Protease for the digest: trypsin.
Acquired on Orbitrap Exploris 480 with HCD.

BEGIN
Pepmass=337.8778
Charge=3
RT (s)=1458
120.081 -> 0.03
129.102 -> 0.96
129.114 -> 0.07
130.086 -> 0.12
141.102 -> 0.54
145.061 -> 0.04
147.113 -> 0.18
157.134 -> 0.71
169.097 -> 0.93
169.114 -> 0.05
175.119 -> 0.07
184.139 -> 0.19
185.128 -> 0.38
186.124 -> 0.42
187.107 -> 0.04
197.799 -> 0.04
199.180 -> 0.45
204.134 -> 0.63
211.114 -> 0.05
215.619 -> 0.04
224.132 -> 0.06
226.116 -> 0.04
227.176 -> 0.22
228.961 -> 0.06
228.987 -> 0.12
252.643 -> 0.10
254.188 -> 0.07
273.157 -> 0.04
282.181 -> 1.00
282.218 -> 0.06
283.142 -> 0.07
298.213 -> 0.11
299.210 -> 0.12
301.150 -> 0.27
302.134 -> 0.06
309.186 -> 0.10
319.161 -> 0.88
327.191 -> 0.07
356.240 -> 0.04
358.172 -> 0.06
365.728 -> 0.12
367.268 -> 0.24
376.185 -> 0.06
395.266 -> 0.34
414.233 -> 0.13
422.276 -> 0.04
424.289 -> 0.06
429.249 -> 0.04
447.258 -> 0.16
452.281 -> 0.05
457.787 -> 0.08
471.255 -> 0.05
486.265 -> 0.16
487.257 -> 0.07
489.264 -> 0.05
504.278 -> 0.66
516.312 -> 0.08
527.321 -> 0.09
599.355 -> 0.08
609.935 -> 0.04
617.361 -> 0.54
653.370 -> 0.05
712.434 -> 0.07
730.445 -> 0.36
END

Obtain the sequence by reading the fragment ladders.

From precursor m/z 337.8778 and charge 3+, the neutral mass comes to 1010.612 Da.

Reading the y ions from the C-terminus, with water plus a proton (19.018) as the start:
y1 147.113: +128.095 = K
y2 204.134: +57.021 = G
y3 319.161: +115.027 = D
y4 447.258: +128.097 = K
y5 504.278: +57.020 = G
y6 617.361: +113.083 = L/I
y7 730.445: +113.084 = L/I
Intact peptide (MH+) less the final y ion: 281.17 = residues not identified by this step

b series read N-terminus first; origin at a proton (1.007):
b2 169.097: +168.090 = tentatively A + P, order unknown
b3 282.181: +113.084 = L/I
b4 395.266: +113.085 = L/I

Together the steps give {168.090}LLLGKDGK, with each open stretch written as its mass. L is written for L/I.

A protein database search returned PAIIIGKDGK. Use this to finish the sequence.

Gap 168.090 -> PA (168.090)
Total: 1010.612 Da calculated, 1010.612 Da from the precursor.

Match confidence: secure
Assigned peaks: 129.102 is y1-H2O | 130.086 is y1-NH3 | 141.102 is a2 | 147.113 is y1 | 157.134 is internal AI-CO | 169.097 is b2 | 185.128 is internal AI | 186.124 is y2-H2O | 187.107 is y2-NH3 | 199.180 is internal II-CO | 204.134 is y2 | 215.619 is y4-NH3²⁺ | 224.132 is y4²⁺ | 227.176 is internal II | 252.643 is y5²⁺ | 254.188 is a3 | 282.181 is b3 | 298.213 is internal AII | 299.210 is internal IGK | 301.150 is y3-H2O | 302.134 is y3-NH3 | 309.186 is y6²⁺ | 319.161 is y3 | 358.172 is internal GKDG | 365.728 is y7²⁺ | 367.268 is a4 | 395.266 is b4 | 414.233 is internal IGKD | 429.249 is y4-H2O | 447.258 is y4 | 457.787 is y9²⁺ | 486.265 is y5-H2O | 504.278 is y5 | 599.355 is y6-H2O | 617.361 is y6 | 712.434 is y7-H2O | 730.445 is y7